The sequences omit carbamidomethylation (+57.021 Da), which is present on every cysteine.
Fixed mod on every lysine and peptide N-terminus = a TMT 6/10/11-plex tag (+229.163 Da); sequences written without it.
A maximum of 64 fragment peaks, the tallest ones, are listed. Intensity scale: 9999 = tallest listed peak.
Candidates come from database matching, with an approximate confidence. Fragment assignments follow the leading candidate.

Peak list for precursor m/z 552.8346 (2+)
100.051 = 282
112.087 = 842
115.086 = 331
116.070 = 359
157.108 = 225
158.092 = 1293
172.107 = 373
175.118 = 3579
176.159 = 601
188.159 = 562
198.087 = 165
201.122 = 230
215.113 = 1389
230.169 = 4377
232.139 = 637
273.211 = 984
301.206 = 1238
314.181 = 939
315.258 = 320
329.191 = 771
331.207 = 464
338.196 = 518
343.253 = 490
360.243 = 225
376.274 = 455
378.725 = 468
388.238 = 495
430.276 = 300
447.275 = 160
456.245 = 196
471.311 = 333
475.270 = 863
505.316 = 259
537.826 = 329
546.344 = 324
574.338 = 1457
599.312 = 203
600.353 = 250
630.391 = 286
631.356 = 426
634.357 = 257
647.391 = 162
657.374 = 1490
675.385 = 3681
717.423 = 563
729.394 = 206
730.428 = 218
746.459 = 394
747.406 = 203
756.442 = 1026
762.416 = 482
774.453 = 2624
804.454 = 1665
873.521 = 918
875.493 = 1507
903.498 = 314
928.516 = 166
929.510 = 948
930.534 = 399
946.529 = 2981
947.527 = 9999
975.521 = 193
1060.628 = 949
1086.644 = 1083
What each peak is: 112.09 imm. R-NH3 | 157.11 y1-H2O | 158.09 y1-NH3 | 175.12 y1 | 201.12 internal VT | 215.11 y2-NH3 | 230.17 cleaved tag | 232.14 y2 | 273.21 a1 | 301.21 b1 | 314.18 y3-NH3 | 331.21 y3 | 360.24 a2 | 388.24 b2 | 430.28 y4 | 447.28 a3 | 475.27 b3 | 546.34 a4 | 574.34 b4 | 630.39 y6 | 647.39 a5 | 657.37 b5-H2O | 675.39 b5 | 717.42 y7 | 746.46 a6 | 756.44 b6-H2O | 774.45 b6 | 804.45 y8 | 873.52 b7 | 930.53 b8
Match: ASSVTVVGR
Confidence in the match: 0.99
Competing matches: n/a
Mods: only the fixed ones | Elemental formula: C44[13C]4H86N13[15N]O15 | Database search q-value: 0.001 | Protein match: Rieske domain-containing protein (NEMVEDRAFT_v1g86396, A7RMA2) | Position in protein: 290-298 | Protein's organism: Nematostella vectensis | Neutral mass: 1103.655 Da | Order not fixed by the main ion series: none

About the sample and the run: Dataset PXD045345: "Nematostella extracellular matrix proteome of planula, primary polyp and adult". Sample source (organism): Nematostella vectensis. Recorded for this sample: material: decellularized mesoglea (extracellular matrix). The peptides result from digestion with trypsin. For these measurements the instrument was Q Exactive.